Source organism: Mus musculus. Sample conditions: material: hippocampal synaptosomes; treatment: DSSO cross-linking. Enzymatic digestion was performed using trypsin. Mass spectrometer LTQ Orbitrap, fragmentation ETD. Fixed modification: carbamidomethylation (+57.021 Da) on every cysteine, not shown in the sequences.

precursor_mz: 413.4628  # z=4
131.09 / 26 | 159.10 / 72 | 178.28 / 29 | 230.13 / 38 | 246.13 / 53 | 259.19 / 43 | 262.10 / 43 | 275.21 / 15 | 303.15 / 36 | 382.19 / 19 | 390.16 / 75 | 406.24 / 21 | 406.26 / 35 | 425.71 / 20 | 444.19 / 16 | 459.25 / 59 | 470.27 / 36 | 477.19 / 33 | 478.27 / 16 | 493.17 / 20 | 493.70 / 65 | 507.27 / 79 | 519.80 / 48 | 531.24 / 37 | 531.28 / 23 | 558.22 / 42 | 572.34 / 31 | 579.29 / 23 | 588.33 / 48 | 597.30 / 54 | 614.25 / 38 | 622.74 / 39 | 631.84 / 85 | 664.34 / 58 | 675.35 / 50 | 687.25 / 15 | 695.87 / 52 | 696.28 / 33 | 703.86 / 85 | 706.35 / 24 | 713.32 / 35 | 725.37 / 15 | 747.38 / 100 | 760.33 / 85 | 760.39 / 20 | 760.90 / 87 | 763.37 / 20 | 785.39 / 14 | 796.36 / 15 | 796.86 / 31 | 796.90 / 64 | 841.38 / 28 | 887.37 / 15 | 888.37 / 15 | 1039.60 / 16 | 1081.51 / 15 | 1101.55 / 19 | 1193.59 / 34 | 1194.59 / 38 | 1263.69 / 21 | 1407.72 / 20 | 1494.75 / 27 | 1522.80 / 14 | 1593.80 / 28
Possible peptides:
* DEQSHVGAAPALRGSR (very strong)
Modified residues: none
Chemical formula: C67H111N25O24
Theoretical neutral mass: 1649.8234 Da
Precursor mass error: -0.8 ppm
Explained intensity: 55%
Backbone bonds with an ion: 12 of 15
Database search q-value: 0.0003
Source protein: Capping protein inhibiting regulator of actin like (Cracdl, E9Q3M9)
Order not shown by the fragments: G7-A8, A9-A11
Ions assigned:
159.10  z1
246.13  z2
303.15  z3
459.25  z4
230.13  z4++
572.34  z5
406.24  z8++
470.27  z10++
519.80  z11++
588.33  z12++
631.84  z13++
695.87  z14++
760.39  z15++
507.27  z15+++
262.10  c2
390.16  c3
477.19  c4
614.25  c5
713.32  c6
841.38  c8
1193.59  c12
597.30  c12++
675.35  c13++
703.86  c14++
747.38  c15++
1039.60  z11+H
1263.69  z13+H
1194.59  c12 13C